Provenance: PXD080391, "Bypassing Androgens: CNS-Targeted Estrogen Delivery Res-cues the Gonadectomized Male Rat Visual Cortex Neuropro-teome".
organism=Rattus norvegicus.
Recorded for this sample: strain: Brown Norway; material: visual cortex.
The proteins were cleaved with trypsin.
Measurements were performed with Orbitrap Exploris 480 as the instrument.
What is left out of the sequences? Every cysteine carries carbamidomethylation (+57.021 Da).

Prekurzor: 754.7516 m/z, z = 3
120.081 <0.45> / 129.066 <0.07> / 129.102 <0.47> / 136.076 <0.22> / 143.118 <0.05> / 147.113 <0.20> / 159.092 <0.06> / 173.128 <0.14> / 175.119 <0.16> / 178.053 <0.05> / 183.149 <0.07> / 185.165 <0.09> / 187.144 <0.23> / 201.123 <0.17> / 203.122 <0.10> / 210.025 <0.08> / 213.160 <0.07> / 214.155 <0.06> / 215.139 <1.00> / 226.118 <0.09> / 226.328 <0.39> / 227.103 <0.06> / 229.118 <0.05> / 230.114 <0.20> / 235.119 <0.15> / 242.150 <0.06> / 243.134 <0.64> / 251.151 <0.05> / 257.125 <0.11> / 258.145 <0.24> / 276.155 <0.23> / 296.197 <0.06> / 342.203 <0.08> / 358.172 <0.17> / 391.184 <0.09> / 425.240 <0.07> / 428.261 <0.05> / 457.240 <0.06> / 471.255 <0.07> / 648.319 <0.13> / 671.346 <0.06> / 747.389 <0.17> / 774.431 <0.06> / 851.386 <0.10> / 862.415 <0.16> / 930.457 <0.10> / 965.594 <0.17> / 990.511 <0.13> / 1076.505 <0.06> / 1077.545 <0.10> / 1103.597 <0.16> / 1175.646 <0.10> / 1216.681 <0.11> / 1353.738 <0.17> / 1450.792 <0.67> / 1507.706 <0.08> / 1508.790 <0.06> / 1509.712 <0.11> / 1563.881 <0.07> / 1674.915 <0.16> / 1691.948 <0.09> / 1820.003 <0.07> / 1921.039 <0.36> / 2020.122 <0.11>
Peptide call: ELVTQQLPHLLKDVGSLDEK
Reliability: 99%
Chemical formula: C100H168N26O33
Calculated mass: 2261.2267 Da
Precursor error: +2.8 ppm
Intensity explained: 69%
Protein: S100 calcium binding protein A13 (S100a13, A0ABK0L907)
Protein positions: 40-59
Taxon: Rattus norvegicus
Residues the ladder does not order: E1-L2, G15-L17
Interpreted peaks:
| m/z | ion |
|---|---|
| 129.102 | y1-H2O |
| 147.113 | y1 |
| 173.128 | internal VT-CO |
| 185.165 | internal LV-CO |
| 201.123 | internal VT |
| 213.160 | internal LV |
| 214.155 | internal QL-CO |
| 215.139 | a2 |
| 229.118 | internal LD |
| 230.114 | internal TQ |
| 235.119 | internal PH |
| 242.150 | internal QL |
| 243.134 | b2 |
| 251.151 | internal HL |
| 257.125 | internal QQ |
| 258.145 | y2-H2O |
| 276.155 | y2 |
| 342.203 | b3 |
| 358.172 | internal TQQ |
| 391.184 | y3 |
| 425.240 | b4-H2O |
| 457.240 | internal VTQQ |
| 471.255 | internal TQQL |
| 648.319 | y6 |
| 747.389 | y7 |
| 862.415 | y8 |
| 990.511 | y9 |
| 1103.597 | y10 |
| 1216.681 | y11 |
| 1353.738 | y12 |
| 1450.792 | y13 |
| 1563.881 | y14 |
| 1674.915 | y15-NH3 |
| 1691.948 | y15 |
| 1820.003 | y16 |
| 1921.039 | y17 |
| 2020.122 | y18 |